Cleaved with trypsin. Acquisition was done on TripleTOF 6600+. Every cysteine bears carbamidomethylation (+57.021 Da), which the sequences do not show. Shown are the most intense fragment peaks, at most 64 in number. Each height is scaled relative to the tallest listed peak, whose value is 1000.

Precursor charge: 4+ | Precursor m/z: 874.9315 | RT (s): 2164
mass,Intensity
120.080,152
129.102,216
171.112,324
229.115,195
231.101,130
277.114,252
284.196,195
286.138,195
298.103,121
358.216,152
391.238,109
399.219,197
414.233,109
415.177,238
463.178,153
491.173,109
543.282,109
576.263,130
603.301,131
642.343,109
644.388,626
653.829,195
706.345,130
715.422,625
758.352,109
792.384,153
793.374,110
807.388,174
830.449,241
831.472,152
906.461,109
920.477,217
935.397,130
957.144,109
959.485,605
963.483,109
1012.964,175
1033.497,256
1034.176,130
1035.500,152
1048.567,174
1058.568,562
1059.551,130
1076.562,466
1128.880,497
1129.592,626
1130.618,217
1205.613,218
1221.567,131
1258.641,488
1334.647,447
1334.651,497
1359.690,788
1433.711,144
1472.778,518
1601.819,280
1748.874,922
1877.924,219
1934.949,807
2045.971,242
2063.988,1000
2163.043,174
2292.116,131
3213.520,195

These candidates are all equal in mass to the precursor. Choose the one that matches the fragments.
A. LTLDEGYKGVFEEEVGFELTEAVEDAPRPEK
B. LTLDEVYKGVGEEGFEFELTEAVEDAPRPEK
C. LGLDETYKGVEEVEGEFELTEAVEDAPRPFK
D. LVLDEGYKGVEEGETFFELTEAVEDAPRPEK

LGLDETYKGVEEVEGEFELTEAVEDAPRPFK, listed as C.

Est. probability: 0.99
Explained peaks:
391.238 y3
644.388 y5
715.422 y6
358.216 y6²⁺
830.449 y7
959.485 y8
1058.568 y9
1129.592 y10
1258.641 y11
1359.690 y12
1472.778 y13
1601.819 y14
1748.874 y15
1877.924 y16
1934.949 y17
2063.988 y18
2163.043 y19
2292.116 y20
1033.497 y27³⁺
3213.520 y28
171.112 b2
284.196 b3
399.219 b4
792.384 b7
920.477 b8
1076.562 b10
1205.613 b11
603.301 b11²⁺
1334.647 b12
1433.711 b13
1012.964 b18²⁺
129.102 y1-H2O
2045.971 y18-H2O
1059.551 b10-NH3
1048.567 a10
286.138 int GLD
414.233 int KGVE
120.080 Imm-F